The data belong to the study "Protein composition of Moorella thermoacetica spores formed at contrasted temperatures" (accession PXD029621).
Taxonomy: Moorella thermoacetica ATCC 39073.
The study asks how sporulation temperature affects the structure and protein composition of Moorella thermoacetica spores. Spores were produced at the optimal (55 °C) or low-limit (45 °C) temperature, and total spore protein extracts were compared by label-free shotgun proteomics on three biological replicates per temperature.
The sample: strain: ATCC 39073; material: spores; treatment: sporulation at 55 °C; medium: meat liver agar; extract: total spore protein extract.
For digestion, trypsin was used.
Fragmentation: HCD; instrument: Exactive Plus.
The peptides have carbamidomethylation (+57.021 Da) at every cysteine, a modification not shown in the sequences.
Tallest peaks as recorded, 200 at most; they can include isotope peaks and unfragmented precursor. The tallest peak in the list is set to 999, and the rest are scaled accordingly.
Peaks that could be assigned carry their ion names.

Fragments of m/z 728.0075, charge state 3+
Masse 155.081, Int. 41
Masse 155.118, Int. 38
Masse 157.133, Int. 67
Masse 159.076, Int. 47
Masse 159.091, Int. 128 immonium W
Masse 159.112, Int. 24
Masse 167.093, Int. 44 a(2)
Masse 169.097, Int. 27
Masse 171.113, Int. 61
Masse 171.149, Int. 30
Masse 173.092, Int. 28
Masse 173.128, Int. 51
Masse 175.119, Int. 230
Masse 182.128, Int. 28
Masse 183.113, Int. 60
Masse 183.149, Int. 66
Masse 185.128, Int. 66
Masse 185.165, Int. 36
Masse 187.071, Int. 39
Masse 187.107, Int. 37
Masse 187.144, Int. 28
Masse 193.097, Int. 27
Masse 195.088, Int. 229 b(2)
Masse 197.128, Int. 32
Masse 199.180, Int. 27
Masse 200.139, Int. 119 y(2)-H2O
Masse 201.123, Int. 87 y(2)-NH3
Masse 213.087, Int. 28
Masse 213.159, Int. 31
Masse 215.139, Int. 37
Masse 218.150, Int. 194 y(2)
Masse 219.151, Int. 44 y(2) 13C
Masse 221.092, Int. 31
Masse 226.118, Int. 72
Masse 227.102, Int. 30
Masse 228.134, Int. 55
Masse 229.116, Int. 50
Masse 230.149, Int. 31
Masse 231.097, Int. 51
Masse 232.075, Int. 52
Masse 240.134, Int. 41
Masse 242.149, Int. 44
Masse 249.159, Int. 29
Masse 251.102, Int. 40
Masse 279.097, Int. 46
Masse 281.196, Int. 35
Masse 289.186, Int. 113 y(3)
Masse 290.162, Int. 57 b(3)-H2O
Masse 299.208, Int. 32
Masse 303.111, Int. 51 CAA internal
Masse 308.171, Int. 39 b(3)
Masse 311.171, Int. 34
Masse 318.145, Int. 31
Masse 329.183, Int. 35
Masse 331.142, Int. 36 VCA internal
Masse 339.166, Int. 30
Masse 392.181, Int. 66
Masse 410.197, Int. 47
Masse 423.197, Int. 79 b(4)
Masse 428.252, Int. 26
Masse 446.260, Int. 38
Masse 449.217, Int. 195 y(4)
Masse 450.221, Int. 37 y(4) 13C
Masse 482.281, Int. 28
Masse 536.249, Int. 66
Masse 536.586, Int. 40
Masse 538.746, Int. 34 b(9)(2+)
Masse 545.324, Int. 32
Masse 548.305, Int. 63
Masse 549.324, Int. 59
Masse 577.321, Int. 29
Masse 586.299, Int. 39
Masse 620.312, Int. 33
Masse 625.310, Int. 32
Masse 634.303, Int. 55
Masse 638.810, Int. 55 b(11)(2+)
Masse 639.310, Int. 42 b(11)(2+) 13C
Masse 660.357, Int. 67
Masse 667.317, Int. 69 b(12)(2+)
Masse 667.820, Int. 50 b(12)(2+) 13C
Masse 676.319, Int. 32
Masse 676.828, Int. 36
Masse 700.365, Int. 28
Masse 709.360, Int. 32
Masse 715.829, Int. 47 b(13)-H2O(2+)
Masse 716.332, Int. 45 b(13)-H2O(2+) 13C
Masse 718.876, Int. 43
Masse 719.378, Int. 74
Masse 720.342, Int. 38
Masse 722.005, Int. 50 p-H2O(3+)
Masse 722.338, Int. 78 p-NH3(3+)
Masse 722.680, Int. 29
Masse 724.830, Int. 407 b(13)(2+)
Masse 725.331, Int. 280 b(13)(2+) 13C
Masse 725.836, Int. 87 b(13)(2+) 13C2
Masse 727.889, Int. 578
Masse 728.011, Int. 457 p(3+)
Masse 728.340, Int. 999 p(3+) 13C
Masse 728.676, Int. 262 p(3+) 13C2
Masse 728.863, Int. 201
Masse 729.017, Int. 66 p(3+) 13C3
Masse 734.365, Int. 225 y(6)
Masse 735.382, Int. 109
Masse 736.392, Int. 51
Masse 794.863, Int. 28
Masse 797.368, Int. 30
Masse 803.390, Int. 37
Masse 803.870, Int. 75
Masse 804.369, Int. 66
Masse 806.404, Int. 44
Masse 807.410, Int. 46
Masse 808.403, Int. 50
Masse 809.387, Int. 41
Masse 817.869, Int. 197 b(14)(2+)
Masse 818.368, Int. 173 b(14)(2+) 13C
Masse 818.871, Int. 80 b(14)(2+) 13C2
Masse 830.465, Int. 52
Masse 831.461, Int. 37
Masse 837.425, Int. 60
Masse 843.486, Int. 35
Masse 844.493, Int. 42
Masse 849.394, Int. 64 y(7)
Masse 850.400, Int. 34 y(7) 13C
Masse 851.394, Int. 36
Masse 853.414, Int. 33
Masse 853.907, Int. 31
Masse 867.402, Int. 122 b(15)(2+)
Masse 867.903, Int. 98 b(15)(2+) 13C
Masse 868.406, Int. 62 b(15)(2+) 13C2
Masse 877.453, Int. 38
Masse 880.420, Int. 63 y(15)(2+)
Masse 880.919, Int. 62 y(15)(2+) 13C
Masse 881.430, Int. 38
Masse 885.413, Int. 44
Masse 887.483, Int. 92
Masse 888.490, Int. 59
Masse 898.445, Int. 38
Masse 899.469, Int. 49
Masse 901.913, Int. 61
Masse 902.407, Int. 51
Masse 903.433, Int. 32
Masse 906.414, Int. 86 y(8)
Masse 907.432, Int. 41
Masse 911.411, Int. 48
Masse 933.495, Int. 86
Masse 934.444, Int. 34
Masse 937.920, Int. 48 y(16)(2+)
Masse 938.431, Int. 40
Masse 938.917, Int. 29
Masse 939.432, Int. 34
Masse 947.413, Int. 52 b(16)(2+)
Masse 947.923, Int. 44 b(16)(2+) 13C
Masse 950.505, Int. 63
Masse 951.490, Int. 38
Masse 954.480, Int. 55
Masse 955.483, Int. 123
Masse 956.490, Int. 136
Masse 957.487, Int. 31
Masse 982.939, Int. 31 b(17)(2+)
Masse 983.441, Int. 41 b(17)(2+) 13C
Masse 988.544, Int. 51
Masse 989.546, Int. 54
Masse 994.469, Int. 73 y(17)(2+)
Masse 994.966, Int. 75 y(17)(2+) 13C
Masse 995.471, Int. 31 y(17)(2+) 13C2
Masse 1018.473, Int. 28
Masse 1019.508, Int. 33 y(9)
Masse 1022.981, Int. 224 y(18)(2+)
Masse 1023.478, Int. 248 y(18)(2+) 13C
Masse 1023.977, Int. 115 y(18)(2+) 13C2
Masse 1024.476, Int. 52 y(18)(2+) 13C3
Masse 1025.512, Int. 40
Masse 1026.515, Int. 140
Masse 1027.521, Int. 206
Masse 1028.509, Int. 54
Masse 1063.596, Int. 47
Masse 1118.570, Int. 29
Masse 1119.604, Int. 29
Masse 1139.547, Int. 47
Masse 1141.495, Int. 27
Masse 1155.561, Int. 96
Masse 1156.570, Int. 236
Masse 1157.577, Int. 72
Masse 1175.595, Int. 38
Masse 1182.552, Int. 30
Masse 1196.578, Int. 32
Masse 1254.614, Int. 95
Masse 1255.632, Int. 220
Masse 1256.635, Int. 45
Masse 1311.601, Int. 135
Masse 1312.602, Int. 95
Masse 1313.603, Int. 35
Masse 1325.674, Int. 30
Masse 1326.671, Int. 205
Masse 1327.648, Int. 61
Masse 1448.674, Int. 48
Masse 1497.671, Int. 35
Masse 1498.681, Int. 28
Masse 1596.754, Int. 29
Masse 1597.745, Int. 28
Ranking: {"HGLDNYRGYSLGN(deam)WVCAAK": "confident"}
PTMs: deamidation on N13
Elemental formula: C96H140N28O29S
Calculated monoisotopic mass: 2181.0062 Da
Precursor error: -2.5 ppm
Matched intensity: 45%
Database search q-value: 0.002
Precursor neutral mass: 2181.001 Da
Stretches of unproven order: N5-Y9, A18-K19